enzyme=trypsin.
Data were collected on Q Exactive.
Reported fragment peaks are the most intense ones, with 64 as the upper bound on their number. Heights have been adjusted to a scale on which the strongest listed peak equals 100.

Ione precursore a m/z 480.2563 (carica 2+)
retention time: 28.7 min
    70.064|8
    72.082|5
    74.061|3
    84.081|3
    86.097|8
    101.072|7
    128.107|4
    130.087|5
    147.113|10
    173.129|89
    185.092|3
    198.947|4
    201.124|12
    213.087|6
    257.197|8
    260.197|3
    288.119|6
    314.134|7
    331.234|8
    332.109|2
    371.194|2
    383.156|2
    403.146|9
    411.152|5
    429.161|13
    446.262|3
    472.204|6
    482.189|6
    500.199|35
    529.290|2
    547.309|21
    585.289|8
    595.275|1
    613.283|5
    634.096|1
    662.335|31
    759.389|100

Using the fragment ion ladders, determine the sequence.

At charge 2+, a precursor m/z of 480.2563 gives a neutral mass of 958.498 Da.

y fragments, read from the C-terminus, starting with one water and one proton (19.018):
y1 147.113: +128.095 = K
y2 260.197: +113.084 = L/I
y3 331.234: +71.037 = A
y4 446.262: +115.028 = D
y5 547.309: +101.047 = T
y6 662.335: +115.026 = D
y7 759.389: +97.054 = P
Gap from the last y ion to MH+: 200.12 = possibly L/I + S, or T + V

These singly charged ions give only part of the sequence: {200.12}PDTDALK. Mass does not tell L from I, so L stands for either.

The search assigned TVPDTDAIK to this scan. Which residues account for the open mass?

200.12: TV, 200.116 by calculation
Total: 958.497 Da calculated, 958.498 Da from the precursor.

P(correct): 0.99
Explained peaks:
immonium P: 70.064
immonium V: 72.082
a1: 74.061
immonium K-NH3: 84.081
immonium L/I: 86.097
y1-NH3: 130.087
y1: 147.113
a2: 173.129
internal PD-CO: 185.092
b2: 201.124
internal PD: 213.087
y2: 260.197
internal TDA: 288.119
internal PDT: 314.134
y3: 331.234
internal DTD: 332.109
y7-H2O(2+): 371.194
internal DTDA: 403.146
internal PDTD: 429.161
y4: 446.262
internal PDTDA: 500.199
y5: 547.309
internal PDTDAI: 613.283
y6: 662.335
y7: 759.389